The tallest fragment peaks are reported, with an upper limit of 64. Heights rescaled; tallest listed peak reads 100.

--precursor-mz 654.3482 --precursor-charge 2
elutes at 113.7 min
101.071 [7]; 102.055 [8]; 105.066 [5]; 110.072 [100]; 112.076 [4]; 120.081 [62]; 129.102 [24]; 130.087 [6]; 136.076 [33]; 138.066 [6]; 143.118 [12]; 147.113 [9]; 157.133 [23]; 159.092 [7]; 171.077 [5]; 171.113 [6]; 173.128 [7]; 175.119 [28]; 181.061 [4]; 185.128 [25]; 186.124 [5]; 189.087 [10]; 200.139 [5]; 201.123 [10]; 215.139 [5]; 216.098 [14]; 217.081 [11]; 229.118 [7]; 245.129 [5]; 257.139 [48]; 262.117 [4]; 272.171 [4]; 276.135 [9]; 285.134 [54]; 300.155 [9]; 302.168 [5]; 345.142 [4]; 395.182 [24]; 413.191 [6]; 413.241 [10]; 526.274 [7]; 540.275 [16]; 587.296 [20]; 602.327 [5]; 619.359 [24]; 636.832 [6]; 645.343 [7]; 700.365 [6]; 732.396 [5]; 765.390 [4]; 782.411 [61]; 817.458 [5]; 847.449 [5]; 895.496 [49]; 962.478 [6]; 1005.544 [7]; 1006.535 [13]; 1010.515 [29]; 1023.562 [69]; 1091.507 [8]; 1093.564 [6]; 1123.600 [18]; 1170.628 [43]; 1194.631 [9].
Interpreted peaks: imm Q = 101.071 | imm H = 110.072 | imm F = 120.081 | imm Y = 136.076 | internal SL-CO = 173.128 | y1 = 175.119 | internal SL = 201.123 | internal PF = 245.129 | a2 = 257.139 | internal FQ = 276.135 | b2 = 285.134 | b3-H2O = 395.182 | b3 = 413.191 | b4 = 526.274 | y5-NH3 = 602.327 | y5 = 619.359 | precursor-H2O++ = 645.343 | y6-NH3 = 765.390 | y6 = 782.411 | y7 = 895.496 | y8-H2O = 1005.544 | y8-NH3 = 1006.535 | y8 = 1023.562 | y9 = 1170.628
ID: HFQIYPFSLR
Confidence: 0.99
Other contenders: none
PTMs: none; Molecular formula: C64H90N16O14; Theoretical neutral mass: 1306.6822 Da; Explained intensity: 64%; Bonds covered: 6 of 9; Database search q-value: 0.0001; Protein match: Ethanolaminephosphotransferase 1 (Selenoi, Q80TA1); Residues: 373-382; Stretches of unproven order: P6-L9
Apparently also in the isolation window: LALDIEITTYR (2+), giving b2 = 185.128 | b4 = 413.241 | y4 = 540.275 | y8 = 1010.515 | y9 = 1123.600 | y10 = 1194.631

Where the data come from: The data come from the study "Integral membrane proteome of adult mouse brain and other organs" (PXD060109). The analysed material came from Mus musculus. The sample: genotype: wild type; material: intestine; extract: integral membrane fraction (carbonate-extracted); time: adult. Proteins were cut into peptides with trypsin.